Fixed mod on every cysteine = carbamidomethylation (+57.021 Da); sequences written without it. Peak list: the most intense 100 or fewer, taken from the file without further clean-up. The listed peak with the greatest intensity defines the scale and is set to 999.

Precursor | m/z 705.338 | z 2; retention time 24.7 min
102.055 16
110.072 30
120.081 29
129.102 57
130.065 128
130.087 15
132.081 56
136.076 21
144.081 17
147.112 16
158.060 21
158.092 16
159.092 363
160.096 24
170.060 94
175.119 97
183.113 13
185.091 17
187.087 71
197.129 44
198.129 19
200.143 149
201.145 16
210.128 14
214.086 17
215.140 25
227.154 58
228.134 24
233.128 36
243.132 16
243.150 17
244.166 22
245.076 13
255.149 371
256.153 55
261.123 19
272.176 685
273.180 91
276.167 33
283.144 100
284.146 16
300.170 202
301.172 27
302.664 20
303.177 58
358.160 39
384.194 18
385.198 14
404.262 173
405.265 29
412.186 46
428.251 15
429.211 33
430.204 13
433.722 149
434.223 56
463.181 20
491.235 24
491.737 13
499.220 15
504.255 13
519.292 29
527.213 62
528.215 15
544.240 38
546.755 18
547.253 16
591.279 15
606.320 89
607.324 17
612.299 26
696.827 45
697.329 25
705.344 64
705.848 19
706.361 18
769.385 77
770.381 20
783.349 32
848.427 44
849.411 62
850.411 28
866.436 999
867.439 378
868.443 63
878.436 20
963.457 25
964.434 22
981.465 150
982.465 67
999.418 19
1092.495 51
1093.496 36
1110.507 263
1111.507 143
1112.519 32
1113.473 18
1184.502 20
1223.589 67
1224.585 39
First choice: WLEDPYSDKTR, confident, 99%
Modified residues: none; Molecular formula: C63H92N16O21; Share of listed intensity explained: 72%; Bonds covered: 10 of 10; Protein: Prolyl endopeptidase (A0A068YA74); Species: Echinococcus multilocularis
Annotated peaks:
175.119  y(1)+ +R
276.167  y(2)+ +T
404.262  y(3)+ +K
519.292  y(4)+ +D
606.320  y(5)+ +S
769.385  y(6)+ +Y
866.436  y(7)+ +P
433.722  y(7)++
981.465  y(8)+ +D
491.235  y(8)++
1110.507  y(9)+ +E
1223.589  y(10)+ +L
612.299  y(10)++
300.170  b(2)+ +WL
429.211  b(3)+ +E
544.240  b(4)+ +D
158.092  y(1)-NH3+
848.427  y(7)-H2O+
849.411  y(7)-NH3+
963.457  y(8)-H2O+
964.434  y(8)-NH3+
1092.495  y(9)-H2O+
546.755  y(9)-H2O++
272.176  a(2)+
696.827  precursor-NH3++
215.140  int LE-CO
233.128  int PY-CO
243.132  int LE
245.076  int ED
261.123  int PY
358.160  int LED
463.181  int DPYS
591.279  int PYSDK
102.055  imm E
136.076  imm Y
159.092  imm W
160.096  imm W M+1
273.180  a(2)+ M+1
301.172  b(2)+ M+1
405.265  y(3)+ M+1
434.223  y(7)++ M+1
491.737  y(8)++ M+1
547.253  y(9)-H2O++ M+1
607.324  y(5)+ M+1
697.329  precursor-NH3++ M+1
850.411  y(7)-NH3+ M+1
867.439  y(7)+ M+1
868.443  y(7)+ M+2
982.465  y(8)+ M+1
1093.496  y(9)-H2O+ M+1
1111.507  y(9)+ M+1
1112.519  y(9)+ M+2
1224.585  y(10)+ M+1

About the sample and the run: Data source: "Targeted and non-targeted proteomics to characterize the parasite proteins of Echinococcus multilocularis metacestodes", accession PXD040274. Species sampled: Echinococcus multilocularis. Sample conditions: material: metacestode vesicle tissue; method: nanoLC C18, Q Exactive, data-dependent label-free. The sample was digested using trypsin. Ions fragmented via HCD.